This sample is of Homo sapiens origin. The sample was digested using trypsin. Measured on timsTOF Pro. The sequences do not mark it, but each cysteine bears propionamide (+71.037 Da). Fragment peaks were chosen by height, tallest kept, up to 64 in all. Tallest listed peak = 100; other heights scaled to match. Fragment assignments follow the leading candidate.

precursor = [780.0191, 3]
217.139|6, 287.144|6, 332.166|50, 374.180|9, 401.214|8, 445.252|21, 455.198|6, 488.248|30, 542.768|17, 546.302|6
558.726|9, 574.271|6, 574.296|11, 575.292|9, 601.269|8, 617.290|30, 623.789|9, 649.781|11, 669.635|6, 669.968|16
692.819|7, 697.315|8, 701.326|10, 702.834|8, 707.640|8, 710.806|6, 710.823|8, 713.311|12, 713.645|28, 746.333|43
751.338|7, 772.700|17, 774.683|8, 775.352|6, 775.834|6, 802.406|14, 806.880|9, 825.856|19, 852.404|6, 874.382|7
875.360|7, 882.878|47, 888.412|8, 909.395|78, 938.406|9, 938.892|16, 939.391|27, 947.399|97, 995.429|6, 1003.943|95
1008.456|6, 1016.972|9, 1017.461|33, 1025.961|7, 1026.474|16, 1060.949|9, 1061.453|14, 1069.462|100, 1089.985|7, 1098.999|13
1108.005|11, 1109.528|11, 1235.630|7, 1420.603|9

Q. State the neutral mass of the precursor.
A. Result 2337.035 Da; calc: (m/z − 1.00728) × 3.

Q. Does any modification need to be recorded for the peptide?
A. None.

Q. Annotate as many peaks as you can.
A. 401.214 -> y_3 | 488.248 -> y_4 | 617.290 -> y_5 | 746.333 -> y_6 | 909.395 -> y_7 | 455.198 -> y_7^2 | 623.789 -> y_10^2 | 1420.603 -> y_11 | 710.806 -> y_11^2 | 825.856 -> y_13^2 | 882.878 -> y_14^2 | 947.399 -> y_15^2 | 1003.943 -> y_16^2 | 669.635 -> y_16^3 | 1069.462 -> y_17^2 | 713.311 -> y_17^3 | 332.166 -> b_3 | 445.252 -> b_4 | 574.296 -> b_5 | 938.892 -> y_15-NH3^2 | 995.429 -> y_16-NH3^2 | 1060.949 -> y_17-NH3^2 | 649.781 -> b_11-H2O^2 | 713.645 -> y_17^3 M+1 | 939.391 -> y_15-NH3^2 M+1 | 1061.453 -> y_17-NH3^2 M+1

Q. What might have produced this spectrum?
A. SLMLENTECHSIYEESPER
Reliability: very high